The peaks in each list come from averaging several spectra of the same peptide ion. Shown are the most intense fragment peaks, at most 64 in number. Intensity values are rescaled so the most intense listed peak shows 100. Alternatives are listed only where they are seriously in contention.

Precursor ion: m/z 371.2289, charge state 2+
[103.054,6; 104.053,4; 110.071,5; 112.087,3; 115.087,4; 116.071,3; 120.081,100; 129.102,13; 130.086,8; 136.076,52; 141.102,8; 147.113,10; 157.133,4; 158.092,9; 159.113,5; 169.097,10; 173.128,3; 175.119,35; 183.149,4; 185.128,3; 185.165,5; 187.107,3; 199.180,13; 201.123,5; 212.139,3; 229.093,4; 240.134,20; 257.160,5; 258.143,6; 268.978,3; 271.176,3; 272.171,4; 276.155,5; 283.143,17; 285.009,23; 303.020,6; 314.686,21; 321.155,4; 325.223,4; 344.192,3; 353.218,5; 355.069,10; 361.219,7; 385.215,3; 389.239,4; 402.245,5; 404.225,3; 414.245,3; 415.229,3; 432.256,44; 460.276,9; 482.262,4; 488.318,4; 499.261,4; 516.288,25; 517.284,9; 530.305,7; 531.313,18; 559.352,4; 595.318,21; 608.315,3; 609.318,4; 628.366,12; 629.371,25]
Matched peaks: 147.11 y1+ +K; 276.16 y2+ +E; 389.24 y3+ +L; 460.28 y4+ +A; 531.31 y5+ +A; 628.37 y6+ +P; 314.69 y6++; 353.22 b4+; 129.10 y1-H2O+; 130.09 y1-NH3+; 258.14 y2-H2O+; 183.15 a2+; 325.22 a4+
Peptide matches:
#1 LPAALEK - 80%
#2 LPAAIEK - 20%
Mass alone cannot separate the I and L versions.

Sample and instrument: The sample derives from Escherichia coli. The data were collected using HCD fragmentation.